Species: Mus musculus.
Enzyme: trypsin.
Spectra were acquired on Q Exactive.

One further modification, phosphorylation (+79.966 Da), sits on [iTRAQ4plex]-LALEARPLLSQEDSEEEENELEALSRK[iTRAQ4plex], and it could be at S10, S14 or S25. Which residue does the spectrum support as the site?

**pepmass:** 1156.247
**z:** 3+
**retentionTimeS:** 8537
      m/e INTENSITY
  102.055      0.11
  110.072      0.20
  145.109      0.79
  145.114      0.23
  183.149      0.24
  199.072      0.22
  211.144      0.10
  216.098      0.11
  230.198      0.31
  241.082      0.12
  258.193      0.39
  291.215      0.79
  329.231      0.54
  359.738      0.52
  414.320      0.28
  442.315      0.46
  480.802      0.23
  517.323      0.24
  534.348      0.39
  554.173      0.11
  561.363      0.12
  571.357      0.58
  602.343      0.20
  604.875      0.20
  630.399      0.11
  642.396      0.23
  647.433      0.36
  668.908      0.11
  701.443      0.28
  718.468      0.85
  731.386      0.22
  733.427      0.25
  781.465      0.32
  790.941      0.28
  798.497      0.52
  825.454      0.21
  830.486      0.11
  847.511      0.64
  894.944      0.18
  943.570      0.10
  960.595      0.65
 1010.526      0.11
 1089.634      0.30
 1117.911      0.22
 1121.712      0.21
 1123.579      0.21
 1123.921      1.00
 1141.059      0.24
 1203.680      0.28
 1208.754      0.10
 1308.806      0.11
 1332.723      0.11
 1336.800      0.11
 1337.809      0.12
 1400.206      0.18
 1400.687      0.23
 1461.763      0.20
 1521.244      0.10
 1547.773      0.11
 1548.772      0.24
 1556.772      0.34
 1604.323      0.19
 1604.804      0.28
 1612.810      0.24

Site assignment: S14 ([iTRAQ4plex]-LALEARPLLSQEDS[Phospho]EEEENELEALSRK[iTRAQ4plex]). What is seen for b10(2+) at 604.875, b12(2+) at 733.427 and b13(2+) at 790.941 fits S14 and does not fit S10. y5 at 718.468, y6 at 847.511 and y7 at 960.595 can be matched with the modification on S14, but not with it on S25.

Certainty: 0.99
Fragment assignments:
102.055  E immonium
145.109  whole tag
183.149  int(PL-CO)
211.144  int(PL)
216.098  int(SQ)
230.198  a1
258.193  b1
291.215  y1
329.231  b2
359.738  y5(2+)
414.320  a3
442.315  b3
480.802  y7(2+)
517.323  y3-NH3
534.348  y3
561.363  b9(2+)
571.357  b4
602.343  y9(2+)
604.875  b10(2+)
630.399  y4-NH3
642.396  b5
647.433  y4
668.908  b11(2+)
701.443  y5-NH3
718.468  y5
731.386  y11(2+)
733.427  b12(2+)
781.465  b6-NH3
790.941  b13(2+)
798.497  b6
825.454  b14-H3PO4(2+)
830.486  y6-NH3
847.511  y6
894.944  y14-H3PO4(2+)
943.570  y7-NH3
960.595  y7
1089.634  y8
1121.712  b9
1123.579  parent-H3PO4(3+)
1203.680  y9
1208.754  b10
1308.806  a11
1332.723  y10
1336.800  b11
1337.809  b11+i
1461.763  y11